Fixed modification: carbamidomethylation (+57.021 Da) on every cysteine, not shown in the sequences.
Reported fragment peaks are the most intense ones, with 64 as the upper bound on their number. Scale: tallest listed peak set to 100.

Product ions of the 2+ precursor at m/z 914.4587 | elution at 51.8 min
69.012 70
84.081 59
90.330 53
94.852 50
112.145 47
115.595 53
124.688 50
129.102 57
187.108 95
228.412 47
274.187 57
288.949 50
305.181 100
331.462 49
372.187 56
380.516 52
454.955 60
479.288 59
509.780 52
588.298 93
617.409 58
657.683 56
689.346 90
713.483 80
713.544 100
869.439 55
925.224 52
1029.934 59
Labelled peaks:
84.081  K-NH3 immonium
129.102  y1-H2O
187.108  b2
305.181  y3
372.187  b4
588.298  y6
689.346  y7
Peptide call: SVANYDKVYVTGPESAK (probable, 90%)
PTMs: none | Matched intensity: 31% | Cleavages seen: 5 of 16 | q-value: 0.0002 | From protein: Dienelactone hydrolase domain-containing protein (CNAG_04443, J9VSC3)

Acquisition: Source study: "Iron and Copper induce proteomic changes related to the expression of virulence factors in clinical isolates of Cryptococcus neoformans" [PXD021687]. Biological source: Cryptococcus neoformans VNI. Sample details: strain: clinical isolate 2807 (VNI); material: cytoplasmic protein extract of yeast cells; medium: minimal medium. Protease used: trypsin. Source instrument: Q Exactive HF.